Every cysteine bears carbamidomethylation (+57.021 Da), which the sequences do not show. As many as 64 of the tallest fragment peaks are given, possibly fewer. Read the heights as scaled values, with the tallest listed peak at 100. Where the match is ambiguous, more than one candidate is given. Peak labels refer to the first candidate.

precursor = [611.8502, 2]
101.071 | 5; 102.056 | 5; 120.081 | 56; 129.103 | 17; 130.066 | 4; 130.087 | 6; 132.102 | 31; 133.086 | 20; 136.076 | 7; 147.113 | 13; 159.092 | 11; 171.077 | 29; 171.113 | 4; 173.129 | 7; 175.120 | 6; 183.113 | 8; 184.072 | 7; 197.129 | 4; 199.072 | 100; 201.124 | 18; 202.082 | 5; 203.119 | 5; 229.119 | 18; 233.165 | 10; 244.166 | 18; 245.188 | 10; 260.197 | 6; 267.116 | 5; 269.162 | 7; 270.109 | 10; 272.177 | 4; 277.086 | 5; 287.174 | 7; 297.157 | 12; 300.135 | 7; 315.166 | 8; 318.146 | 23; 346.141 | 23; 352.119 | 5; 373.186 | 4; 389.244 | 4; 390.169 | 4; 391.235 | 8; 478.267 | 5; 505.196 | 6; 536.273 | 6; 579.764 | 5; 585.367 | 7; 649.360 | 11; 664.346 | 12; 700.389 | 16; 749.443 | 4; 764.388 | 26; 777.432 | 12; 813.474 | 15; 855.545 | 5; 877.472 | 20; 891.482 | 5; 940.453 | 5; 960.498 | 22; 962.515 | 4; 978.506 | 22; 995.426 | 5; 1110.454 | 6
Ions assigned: y1 +L at 132.102, y2 +I at 245.188, y4 +GS at 389.244, b4 at 478.267, b5 +W at 664.346, b6 +I at 777.432, b8 +GG at 891.482, b9 +S at 978.506, b9-H2O at 960.498, imm(Y) at 136.076, imm(W) at 159.092
Interpretation: KYSVWIGGSIL (confidence 0.99)
Modified residues: none
Molecular formula: C59H91N13O15
Calculated monoisotopic mass: 1221.6758 Da
Precursor mass error: +8.2 ppm
Backbone bonds with an ion: 7 of 10
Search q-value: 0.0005
Precursor neutral mass: 1221.686 Da
Residues whose order the peaks leave open: K1-V4

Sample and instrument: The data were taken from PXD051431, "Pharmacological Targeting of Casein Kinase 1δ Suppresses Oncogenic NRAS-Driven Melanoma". The sample under study is from Homo sapiens. Recorded for this sample: strain: SK-MEL-103; material: cells; treatment: bait: FLAG-S-NRAS Q61R; extract: tandem affinity purification (anti-FLAG then S-protein). The digestion used trypsin. Measured on Q Exactive (HCD).